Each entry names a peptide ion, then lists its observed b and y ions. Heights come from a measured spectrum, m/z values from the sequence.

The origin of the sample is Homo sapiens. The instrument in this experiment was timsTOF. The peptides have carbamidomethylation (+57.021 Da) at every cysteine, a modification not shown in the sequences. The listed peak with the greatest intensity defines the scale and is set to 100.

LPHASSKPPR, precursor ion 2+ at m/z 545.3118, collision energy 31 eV
348.203/98 [b3]
419.240/36 [b4]
497.319/39 [y4]
584.352/27 [y5]
671.383/81 [y6]
742.421/100 [y7]
879.480/95 [y8]

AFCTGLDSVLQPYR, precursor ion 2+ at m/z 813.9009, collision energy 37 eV
338.182/42 [y2]
379.143/100 [b3]
435.235/43 [y3]
480.191/64 [b4]
537.213/46 [b5]
563.294/70 [y4]
650.297/85 [b6]
676.378/47 [y5]
765.324/58 [b7]
775.446/66 [y6]
862.478/70 [y7]
951.424/50 [b9]
977.505/56 [y8]
1064.508/25 [b10]
1090.589/31 [y9]
1147.611/51 [y10]
1192.567/29 [b11]
1248.658/32 [y11]
1408.689/32 [y12]

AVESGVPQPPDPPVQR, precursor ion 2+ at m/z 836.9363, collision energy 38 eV
300.155/39 [b3]
387.187/89 [b4]
444.209/61 [b5]
499.299/40 [y4]
543.277/86 [b6]
596.352/100 [y5]
768.389/37 [b8]
808.431/40 [y7]
905.484/21 [y8]
1077.521/22 [b11]
1130.595/57 [y10]

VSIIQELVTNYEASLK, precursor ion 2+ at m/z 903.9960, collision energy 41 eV
300.192/100 [b3]
347.229/96 [y3]
413.276/60 [b4]
418.266/90 [y4]
541.334/34 [b5]
547.309/68 [y5]
670.377/38 [b6]
710.372/59 [y6]
783.461/60 [b7]
824.415/45 [y7]
882.529/39 [b8]
925.463/49 [y8]
983.577/47 [b9]
1024.531/34 [y9]
1097.620/80 [b10]
1137.615/27 [y10]
1266.658/91 [y11]
1394.716/47 [y12]
1507.800/56 [y13]
1620.884/37 [y14]

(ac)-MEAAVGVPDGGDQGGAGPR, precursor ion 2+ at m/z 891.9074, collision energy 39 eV
303.101/44 [b2]
329.193/47 [y3]
374.138/69 [b3]
445.175/60 [b4]
457.252/44 [y5]
544.244/80 [b5]
601.265/61 [b6]
642.332/73 [y7]
700.333/74 [b7]
757.359/100 [y8]
871.402/19 [y10]
1083.481/62 [y12]
1239.571/40 [y14]
1338.640/52 [y15]

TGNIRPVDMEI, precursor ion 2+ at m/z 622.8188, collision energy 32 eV
273.119/45 [b3]
386.203/27 [b4]
392.185/37 [y3]
507.212/42 [y4]
542.305/36 [b5]
703.333/38 [y6]
738.426/35 [b7]
853.453/100 [b8]
859.434/40 [y7]
972.518/27 [y8]
984.493/46 [b9]
1086.561/29 [y9]
1113.536/25 [b10]
1143.583/34 [y10]

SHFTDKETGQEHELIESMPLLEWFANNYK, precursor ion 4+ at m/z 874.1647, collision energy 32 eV
310.176/18 [y2]
378.687/38 [y6(2+)]
424.219/80 [y3]
471.727/82 [y7(2+)]
536.248/46 [y8(2+)]
538.262/37 [y4]
592.790/33 [y9(2+)]
609.299/20 [y5]
697.859/58 [y11(2+)]
699.308/45 [b12(2+)]
756.367/46 [y6]
763.379/45 [y12(2+)]
763.829/65 [b13(2+)]
820.371/34 [b14(2+)]
876.913/61 [b15(2+)]
941.434/16 [b16(2+)]
942.447/65 [y7]
984.950/16 [b17(2+)]
1050.471/77 [b18(2+)]
1071.489/23 [y8]
1155.539/57 [b20(2+)]
1184.573/11 [y9]
1212.081/14 [b21(2+)]
1276.602/100 [b22(2+)]
1369.642/15 [b23(2+)]
1394.710/29 [y11]

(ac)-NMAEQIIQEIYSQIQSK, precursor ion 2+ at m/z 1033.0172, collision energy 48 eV
359.138/64 [b3]
362.203/100 [y3]
475.287/90 [y4]
488.181/100 [b4]
616.240/94 [b5]
690.378/30 [y6]
729.324/65 [b6]
842.408/42 [b7]
853.441/32 [y7]
966.525/53 [y8]
1099.509/82 [b9]
1212.593/41 [b10]
1223.627/64 [y10]
1336.711/29 [y11]
1449.795/71 [y12]

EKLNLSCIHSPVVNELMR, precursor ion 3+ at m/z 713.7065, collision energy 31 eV
258.145/56 [b2]
591.308/35 [y10(2+)]
591.800/42 [b10(2+)]
662.329/60 [y5]
689.861/67 [b12(2+)]
739.395/62 [b13(2+)]
761.397/31 [y6]
771.382/36 [y13(2+)]
827.924/100 [y14(2+)]
845.419/37 [b7]
860.466/44 [y7]
884.945/48 [y15(2+)]
941.487/68 [y16(2+)]
957.519/35 [y8]
958.503/19 [b8]
1044.551/28 [y9]
1182.594/22 [b10]